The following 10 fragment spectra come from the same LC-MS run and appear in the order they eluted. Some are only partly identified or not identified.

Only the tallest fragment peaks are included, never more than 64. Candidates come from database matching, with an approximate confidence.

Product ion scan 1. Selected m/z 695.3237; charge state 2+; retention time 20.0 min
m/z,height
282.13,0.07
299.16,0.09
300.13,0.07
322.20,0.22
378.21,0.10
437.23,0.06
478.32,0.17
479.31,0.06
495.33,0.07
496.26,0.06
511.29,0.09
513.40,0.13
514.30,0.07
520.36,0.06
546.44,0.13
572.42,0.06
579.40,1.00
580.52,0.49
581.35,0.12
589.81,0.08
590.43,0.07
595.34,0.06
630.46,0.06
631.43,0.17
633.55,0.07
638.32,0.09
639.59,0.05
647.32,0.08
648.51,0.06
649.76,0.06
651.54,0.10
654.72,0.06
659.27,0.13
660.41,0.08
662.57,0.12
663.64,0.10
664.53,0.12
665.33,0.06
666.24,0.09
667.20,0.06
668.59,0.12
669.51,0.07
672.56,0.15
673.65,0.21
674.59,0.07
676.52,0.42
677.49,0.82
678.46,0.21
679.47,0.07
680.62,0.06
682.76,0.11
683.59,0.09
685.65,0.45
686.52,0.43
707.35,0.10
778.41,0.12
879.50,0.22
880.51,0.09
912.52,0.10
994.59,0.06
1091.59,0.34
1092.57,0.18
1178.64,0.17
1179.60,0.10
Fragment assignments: y4 478.32, y6 707.35, y7 778.41, y8 879.50, y9 994.59, y10 1091.59, y10^2+ 546.44, y11 1178.64, y11^2+ 589.81, b3 299.16, b5 511.29, b9 912.52, b3-NH3 282.13, b4-H2O 378.21, b6-NH3 595.34, b7-NH3 666.24, y4 M+1 479.31, y8 M+1 880.51, y10 M+1 1092.57, y11 M+1 1179.60
Sequences that fit:
  PNSPDTANDGFVR, probability 99%
Mods: none | Calculated mass: 1388.6321 Da | Backbone bonds with an ion: 7 of 12 | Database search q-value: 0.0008 | Peptide ends: one end was not made by the enzyme

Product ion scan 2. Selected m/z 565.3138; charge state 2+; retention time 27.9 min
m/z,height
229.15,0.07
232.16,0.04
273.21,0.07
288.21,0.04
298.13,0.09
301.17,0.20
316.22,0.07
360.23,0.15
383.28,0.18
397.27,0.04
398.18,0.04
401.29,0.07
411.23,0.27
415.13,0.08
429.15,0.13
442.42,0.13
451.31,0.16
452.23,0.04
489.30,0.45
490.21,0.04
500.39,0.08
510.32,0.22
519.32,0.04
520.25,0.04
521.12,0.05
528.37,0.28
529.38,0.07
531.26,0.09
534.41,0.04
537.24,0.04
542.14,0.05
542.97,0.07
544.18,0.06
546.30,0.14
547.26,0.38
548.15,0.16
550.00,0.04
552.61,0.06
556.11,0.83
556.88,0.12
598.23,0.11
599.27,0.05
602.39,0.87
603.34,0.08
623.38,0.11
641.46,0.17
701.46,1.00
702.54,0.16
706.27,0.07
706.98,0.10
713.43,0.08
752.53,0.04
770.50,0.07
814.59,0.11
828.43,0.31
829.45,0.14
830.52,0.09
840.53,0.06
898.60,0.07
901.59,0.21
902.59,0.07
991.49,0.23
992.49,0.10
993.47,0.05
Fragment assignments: y2 232.16, y3 360.23, y4 489.30, y5 602.39, y6 701.46, y7 814.59, y8 901.59, y8^2+ 451.31, b2 229.15, b3 316.22, b4 429.15, b5 528.37, b6 641.46, b7 770.50, b8 898.60, y8-H2O^2+ 442.42, b3-H2O 298.13, b4-H2O 411.23, b5-H2O 510.32, b6-H2O 623.38, b7-H2O 752.53, a3 288.21, a4 401.29, parent-H2O^2+ 556.11, y4 M+1 490.21, b5 M+1 529.38, y5 M+1 603.34, y6 M+1 702.54, y8 M+1 902.59
Sequences that fit:
  LDSIVIQ[+0.9840]QGR, probability 98%
Mods: deamidation on Q7 | Calculated mass: 1128.6139 Da | Backbone bonds with an ion: 7 of 9 | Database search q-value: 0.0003

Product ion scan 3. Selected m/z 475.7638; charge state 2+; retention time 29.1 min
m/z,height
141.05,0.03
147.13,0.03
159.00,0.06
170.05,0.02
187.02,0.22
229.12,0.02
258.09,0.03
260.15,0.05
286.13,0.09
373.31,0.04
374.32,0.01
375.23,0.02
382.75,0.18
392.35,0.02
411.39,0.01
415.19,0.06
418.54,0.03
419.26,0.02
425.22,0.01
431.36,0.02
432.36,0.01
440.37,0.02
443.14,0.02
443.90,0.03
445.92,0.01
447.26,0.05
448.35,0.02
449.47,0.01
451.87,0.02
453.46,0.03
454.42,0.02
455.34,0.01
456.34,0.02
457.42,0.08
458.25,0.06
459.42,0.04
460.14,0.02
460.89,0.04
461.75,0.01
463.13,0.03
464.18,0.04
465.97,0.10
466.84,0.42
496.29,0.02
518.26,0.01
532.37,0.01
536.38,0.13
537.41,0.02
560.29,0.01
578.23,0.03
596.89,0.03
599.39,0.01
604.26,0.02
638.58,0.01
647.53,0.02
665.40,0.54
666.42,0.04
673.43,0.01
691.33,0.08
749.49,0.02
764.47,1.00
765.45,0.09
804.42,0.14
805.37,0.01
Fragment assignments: y1 147.13, y2 260.15, y3 373.31, y4 536.38, y5 665.40, y6 764.47, y6^2+ 382.75, y7^2+ 447.26, b2 187.02, b3 286.13, b4 415.19, b5 578.23, b6 691.33, b7 804.42, a2 159.00, a3 258.09, parent-H2O^2+ 466.84, y3 M+1 374.32, y4 M+1 537.41, y5 M+1 666.42, y6 M+1 765.45, b7 M+1 805.37
Sequences that fit:
  GQ[+0.9840]VEYLLK, probability 98%
Mods: deamidation on Q2 | Calculated mass: 949.5120 Da | Backbone bonds with an ion: 7 of 7 | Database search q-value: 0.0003 | Source protein: Chromobox protein homolog 5 (CBX5, P45973)

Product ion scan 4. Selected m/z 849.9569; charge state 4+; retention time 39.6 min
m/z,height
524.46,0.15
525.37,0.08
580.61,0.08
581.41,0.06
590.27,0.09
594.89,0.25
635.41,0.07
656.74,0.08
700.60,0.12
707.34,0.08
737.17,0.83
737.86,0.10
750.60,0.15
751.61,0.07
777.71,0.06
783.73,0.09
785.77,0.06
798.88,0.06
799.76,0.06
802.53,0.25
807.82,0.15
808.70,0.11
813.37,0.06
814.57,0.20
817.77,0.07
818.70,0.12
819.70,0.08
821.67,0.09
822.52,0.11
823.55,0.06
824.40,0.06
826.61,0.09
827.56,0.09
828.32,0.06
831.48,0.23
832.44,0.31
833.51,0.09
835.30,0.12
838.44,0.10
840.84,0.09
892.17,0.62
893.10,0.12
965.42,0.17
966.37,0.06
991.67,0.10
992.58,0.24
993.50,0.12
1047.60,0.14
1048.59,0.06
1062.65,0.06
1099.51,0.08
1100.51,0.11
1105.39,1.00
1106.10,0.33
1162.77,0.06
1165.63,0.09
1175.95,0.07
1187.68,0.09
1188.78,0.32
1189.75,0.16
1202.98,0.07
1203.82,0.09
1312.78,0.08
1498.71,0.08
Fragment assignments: y8 822.52, y10 1047.60, y10^2+ 524.46, y14^2+ 750.60, y17^2+ 892.17, y21^2+ 1105.39, y21^3+ 737.17, y23^3+ 802.53, b10 992.58, b12 1188.78, b12^2+ 594.89, b16^2+ 807.82, b23^2+ 1175.95, y8 M+1 823.55, b10 M+1 993.50, y10 M+1 1048.59, b12 M+1 1189.75
Sequences that fit:
  VLGKPEPAAQ[+0.9840]PVPESLPGEPEILPQAPAN[+0.9840]AHLK, probability 55%
  VLGKPEPAAQ[+0.9840]PVPESLPGEPEILPQ[+0.9840]APANAHLK, probability 25%
The fragments leave the site open.

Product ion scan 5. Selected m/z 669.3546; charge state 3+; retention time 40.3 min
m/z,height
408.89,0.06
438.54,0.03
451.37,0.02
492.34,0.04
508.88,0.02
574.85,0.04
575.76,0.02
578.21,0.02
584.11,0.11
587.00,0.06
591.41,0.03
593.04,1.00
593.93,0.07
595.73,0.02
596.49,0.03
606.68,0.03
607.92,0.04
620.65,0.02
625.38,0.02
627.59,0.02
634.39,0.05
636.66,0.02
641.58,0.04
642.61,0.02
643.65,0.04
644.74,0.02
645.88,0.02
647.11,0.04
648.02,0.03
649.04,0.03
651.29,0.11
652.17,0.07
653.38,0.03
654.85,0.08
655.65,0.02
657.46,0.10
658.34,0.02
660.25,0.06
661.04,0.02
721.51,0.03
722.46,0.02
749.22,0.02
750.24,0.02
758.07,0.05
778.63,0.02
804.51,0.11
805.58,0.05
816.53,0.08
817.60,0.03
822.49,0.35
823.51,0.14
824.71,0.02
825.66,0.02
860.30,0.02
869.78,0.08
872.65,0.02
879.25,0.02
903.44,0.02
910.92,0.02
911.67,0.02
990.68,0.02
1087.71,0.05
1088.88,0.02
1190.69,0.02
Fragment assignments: y4 492.34, y5 591.41, y7 816.53, y9 990.68, y10 1087.71, y11^2+ 593.04, y12^2+ 643.65, b6 721.51, b7 822.49, b11 1190.69, b14^2+ 758.07, y11-H2O^2+ 584.11, b7-H2O 804.51, b7-H2O M+1 805.58, y7 M+1 817.60, b7 M+1 823.51, y10 M+1 1088.88
Sequences that fit:
  LHPEPFTPPSSPQVGFLR, probability 99%
Mods: none | Calculated mass: 2005.0421 Da | Backbone bonds with an ion: 7 of 17 | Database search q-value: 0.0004 | Source protein: Nucleolar protein 6 (NOL6, Q9H6R4) | Peptide ends: one end was not made by the enzyme

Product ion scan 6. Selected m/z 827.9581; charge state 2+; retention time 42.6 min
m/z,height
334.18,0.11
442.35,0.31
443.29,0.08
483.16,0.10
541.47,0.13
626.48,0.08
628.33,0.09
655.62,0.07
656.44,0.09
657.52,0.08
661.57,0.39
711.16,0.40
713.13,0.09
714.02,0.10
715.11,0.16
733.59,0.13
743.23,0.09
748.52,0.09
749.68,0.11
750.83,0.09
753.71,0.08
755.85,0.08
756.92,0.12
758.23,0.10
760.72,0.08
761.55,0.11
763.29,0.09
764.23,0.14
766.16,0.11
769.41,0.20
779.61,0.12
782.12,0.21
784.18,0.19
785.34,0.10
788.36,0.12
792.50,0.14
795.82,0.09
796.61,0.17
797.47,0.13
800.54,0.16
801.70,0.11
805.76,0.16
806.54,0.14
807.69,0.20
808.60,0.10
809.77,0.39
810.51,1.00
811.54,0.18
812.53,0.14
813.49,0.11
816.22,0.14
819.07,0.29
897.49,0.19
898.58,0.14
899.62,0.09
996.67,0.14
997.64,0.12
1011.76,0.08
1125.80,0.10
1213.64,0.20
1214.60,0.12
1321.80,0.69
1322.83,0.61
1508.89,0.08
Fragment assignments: y4 442.35, y5 541.47, y6 656.44, y7 769.41, y8 897.49, y9 996.67, y10 1125.80, y12 1321.80, y12^2+ 661.57, y13^2+ 711.16, b3 334.18, b11 1213.64, b14 1508.89, parent-H2O^2+ 819.07, y4 M+1 443.29, b11 M+1 1214.60, y12 M+1 1322.83
Sequences that fit:
  SM[+15.9949]VPVQ[+0.9840]VQLDVPVVK, probability 80%
  SM[+15.9949]VPVQVQ[+0.9840]LDVPVVK, probability 20%
The fragments leave the site open.
Source protein: Regulator of chromosome condensation (RCC1, P18754)

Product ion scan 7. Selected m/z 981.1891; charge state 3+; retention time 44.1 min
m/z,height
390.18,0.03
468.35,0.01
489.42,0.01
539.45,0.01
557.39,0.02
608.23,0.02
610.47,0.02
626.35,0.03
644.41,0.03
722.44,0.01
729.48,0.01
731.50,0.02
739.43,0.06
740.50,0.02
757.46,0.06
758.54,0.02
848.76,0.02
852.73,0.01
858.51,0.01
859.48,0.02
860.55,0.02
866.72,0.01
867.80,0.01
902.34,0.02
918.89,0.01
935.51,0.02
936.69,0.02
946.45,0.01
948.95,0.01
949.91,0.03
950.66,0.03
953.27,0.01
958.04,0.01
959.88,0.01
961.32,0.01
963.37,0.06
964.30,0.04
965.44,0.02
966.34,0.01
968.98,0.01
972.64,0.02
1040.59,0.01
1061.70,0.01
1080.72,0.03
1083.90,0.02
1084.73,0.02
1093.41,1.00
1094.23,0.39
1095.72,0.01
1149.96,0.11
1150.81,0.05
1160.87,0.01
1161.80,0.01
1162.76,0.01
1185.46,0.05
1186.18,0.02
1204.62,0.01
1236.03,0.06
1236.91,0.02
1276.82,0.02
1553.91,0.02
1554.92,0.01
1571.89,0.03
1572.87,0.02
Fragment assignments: y20^2+ 1093.41, y21^2+ 1149.96, y22^2+ 1185.46, y23^2+ 1236.03, b7 644.41, b8 757.46, b11 1080.72, b8 M+1 758.54
Sequences that fit:
  AAESLTAIPEPASPQ[+0.9840]LLETPIHASQIQK, probability 75%
  AAESLTAIPEPASPQLLETPIHASQIQ[+0.9840]K, probability 5%
  AAESLTAIPEPASPQLLETPIHASQ[+0.9840]IQK, probability 5%
The fragments leave the site open.
Source protein: Mediator of DNA damage checkpoint protein 1 (MDC1, Q14676)

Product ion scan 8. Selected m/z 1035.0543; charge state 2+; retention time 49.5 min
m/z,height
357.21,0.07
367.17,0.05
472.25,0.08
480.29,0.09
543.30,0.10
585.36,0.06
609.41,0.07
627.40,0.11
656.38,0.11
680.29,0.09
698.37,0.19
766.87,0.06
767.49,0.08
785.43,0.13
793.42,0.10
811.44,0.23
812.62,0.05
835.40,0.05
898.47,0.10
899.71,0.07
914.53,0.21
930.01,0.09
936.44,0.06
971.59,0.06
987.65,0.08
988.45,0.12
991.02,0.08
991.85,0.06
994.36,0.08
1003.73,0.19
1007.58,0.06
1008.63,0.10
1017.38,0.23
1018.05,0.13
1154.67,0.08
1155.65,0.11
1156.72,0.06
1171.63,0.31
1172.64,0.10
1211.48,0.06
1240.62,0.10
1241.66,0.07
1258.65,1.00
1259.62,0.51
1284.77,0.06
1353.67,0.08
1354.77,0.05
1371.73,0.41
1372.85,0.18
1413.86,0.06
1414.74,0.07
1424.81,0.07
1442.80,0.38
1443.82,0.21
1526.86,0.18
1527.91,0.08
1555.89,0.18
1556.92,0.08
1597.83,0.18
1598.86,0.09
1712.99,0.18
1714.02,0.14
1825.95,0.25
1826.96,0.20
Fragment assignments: y3 357.21, y4 472.25, y5 543.30, y6 656.38, y7 785.43, y8 914.53, y10 1171.63, y11 1258.65, y12 1371.73, y13 1442.80, y14 1555.89, b6 627.40, b7 698.37, b8 811.44, b9 898.47, b11 1155.65, b12 1284.77, b13 1413.86, b14 1526.86, b15 1597.83, b16 1712.99, b17 1825.95, y7-H2O 767.49, y10-NH3 1154.67, y11-H2O 1240.62, y12-H2O 1353.67, y13-H2O 1424.81, b6-H2O 609.41, b7-H2O 680.29, b8-H2O 793.42, b10-H2O 1008.63, b8 M+1 812.62, b11 M+1 1156.72, y10 M+1 1172.64, y11 M+1 1259.62, y12 M+1 1372.85, y13 M+1 1443.82, b14 M+1 1527.91, y14 M+1 1556.92, b15 M+1 1598.86, b16 M+1 1714.02, b17 M+1 1826.96
Sequences that fit:
  LAESLLALSQQ[+0.9840]EELADLPK, probability 90%
  LAESLLALSQ[+0.9840]QEELADLPK, probability 10%
The fragments leave the site open.
Mods: deamidation on Q11 | Calculated mass: 2068.0940 Da | Backbone bonds with an ion: 12 of 18 | Source protein: U3 small nucleolar RNA-associated protein 14 homolog A (UTP14A, Q9BVJ6)

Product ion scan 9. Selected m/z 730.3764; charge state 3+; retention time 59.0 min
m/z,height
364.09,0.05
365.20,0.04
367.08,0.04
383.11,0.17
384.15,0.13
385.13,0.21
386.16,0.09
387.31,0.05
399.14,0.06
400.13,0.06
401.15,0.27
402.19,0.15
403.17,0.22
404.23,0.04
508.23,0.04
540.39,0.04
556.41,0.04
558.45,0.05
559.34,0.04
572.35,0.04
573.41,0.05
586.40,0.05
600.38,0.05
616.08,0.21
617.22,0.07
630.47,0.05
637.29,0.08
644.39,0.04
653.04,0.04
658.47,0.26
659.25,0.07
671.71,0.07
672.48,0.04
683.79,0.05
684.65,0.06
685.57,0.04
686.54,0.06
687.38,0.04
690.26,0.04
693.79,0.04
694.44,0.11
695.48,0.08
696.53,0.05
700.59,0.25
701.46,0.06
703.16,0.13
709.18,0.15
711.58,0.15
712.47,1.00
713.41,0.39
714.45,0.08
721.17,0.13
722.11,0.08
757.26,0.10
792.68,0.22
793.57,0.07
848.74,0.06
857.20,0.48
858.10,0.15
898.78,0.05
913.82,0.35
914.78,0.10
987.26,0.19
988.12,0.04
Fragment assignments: y4 508.23, y13^2+ 700.59, y15^2+ 792.68, y16^2+ 857.20, y17^2+ 913.82, y18^2+ 987.26, y18^3+ 658.47, b3 364.09, y14^2+ or y6-NH3 757.26
Sequences that fit:
  TDM[+15.9949]IQ[+0.9840]ALGGVEGILEHTLFK, probability 50%

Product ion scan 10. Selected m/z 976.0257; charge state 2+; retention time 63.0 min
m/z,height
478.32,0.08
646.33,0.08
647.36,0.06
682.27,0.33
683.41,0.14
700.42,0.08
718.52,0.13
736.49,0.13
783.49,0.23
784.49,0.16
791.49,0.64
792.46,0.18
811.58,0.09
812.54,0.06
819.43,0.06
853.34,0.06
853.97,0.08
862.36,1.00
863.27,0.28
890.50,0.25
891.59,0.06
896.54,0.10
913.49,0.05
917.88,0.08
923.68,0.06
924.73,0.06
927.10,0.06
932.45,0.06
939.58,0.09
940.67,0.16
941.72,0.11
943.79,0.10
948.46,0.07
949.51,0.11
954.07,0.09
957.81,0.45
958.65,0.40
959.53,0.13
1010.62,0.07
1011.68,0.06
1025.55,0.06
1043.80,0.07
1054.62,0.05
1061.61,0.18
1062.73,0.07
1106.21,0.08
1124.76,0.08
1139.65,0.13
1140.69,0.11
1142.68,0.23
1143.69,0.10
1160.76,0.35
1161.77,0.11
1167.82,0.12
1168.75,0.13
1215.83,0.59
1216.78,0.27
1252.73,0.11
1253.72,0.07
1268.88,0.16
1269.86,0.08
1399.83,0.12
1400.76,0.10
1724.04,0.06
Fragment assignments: y4 478.32, y6 682.27, y7 783.49, y8 896.54, y9 1010.62, y10 1139.65, y11 1252.73, y12 1399.83, y12^2+ 700.42, y15^2+ 862.36, b7 811.58, b8 940.67, b9 1054.62, b10 1167.82, b11 1268.88, b8-NH3 923.68, y6 M+1 683.41, b7 M+1 812.54, b8 M+1 941.72, y10 M+1 1140.69, y11 M+1 1253.72, b11 M+1 1269.86, y12 M+1 1400.76
Sequences that fit:
  NIPLLFLQ[+0.9840]NITGFM[+15.9949]VGR with an M+1 precursor, probability 30%
  NIPLLFLQN[+0.9840]ITGFM[+15.9949]VGR with an M+1 precursor, probability 25%
  NIPLLFLQ[+0.9840]N[+0.9840]ITGFM[+15.9949]VGR, probability 20%
  N[+0.9840]IPLLFLQ[+0.9840]NITGFM[+15.9949]VGR, probability 10%

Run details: Biological source: Homo sapiens. The study maps proteins bound to the long non-coding RNA TUG1 in HEK293T cells by CRISPR-guided proximity biotinylation (CARPID) followed by quantitative mass spectrometry, under normal conditions and after camptothecin treatment. MALAT1-targeted CARPID serves as a specificity comparison. Digested with trypsin. Fragment m/z values are accurate only to about 0.5.